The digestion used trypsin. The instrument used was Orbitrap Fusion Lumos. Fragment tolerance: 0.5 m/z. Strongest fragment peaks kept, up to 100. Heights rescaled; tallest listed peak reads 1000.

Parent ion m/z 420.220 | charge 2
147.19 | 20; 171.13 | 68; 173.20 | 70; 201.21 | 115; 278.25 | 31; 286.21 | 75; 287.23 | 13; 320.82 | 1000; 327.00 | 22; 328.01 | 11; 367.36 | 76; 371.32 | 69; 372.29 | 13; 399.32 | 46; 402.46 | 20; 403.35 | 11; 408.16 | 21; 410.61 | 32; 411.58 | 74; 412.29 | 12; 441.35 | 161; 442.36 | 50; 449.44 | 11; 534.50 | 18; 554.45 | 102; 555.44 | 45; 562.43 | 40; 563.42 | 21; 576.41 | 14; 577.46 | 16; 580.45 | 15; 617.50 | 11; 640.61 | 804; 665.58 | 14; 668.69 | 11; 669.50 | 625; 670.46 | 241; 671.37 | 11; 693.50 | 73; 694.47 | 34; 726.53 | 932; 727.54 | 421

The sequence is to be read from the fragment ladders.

Converting the precursor at m/z 420.220 (2+) to neutral mass gives 838.425 Da.

From the C-terminus, the y series, with water plus one proton (19.018) as its origin:
y1 147.19: +128.17 = K/Q
y2 278.25: +131.06 = M
y3 441.35: +163.10 = Y
y4 554.45: +113.10 = L/I
y5 669.50: +115.05 = D
y6 726.53: +57.03 = G
Remaining mass between the last y ion and MH+: 112.90 = L/I

Stepping through the b ions from the N-terminus, beginning from a proton (1.007):
b2 171.13: +170.12 = a gap consistent with A + V, or G + L/I
b3 286.21: +115.08 = D
b4 399.32: +113.11 = L/I
b5 562.43: +163.11 = Y
b6 693.50: +131.07 = M
Beyond the last b ion, up to the whole peptide (MH+, less water): 127.92 = K/Q

Assigned peptide LGDIYMK, theoretical mass 838.426 Da. The mass differences alone cannot distinguish L from I or K from Q.

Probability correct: 0.99
What each peak is: 147.19 [y1] | 171.13 [b2] | 278.25 [y2] | 286.21 [b3] | 371.32 [a4] | 399.32 [b4] | 441.35 [y3] | 442.36 [y3 13C] | 554.45 [y4] | 555.44 [y4 13C] | 562.43 [b5] | 669.50 [y5] | 670.46 [y5 13C] | 693.50 [b6] | 694.47 [b6 13C] | 726.53 [y6] | 727.54 [y6 13C]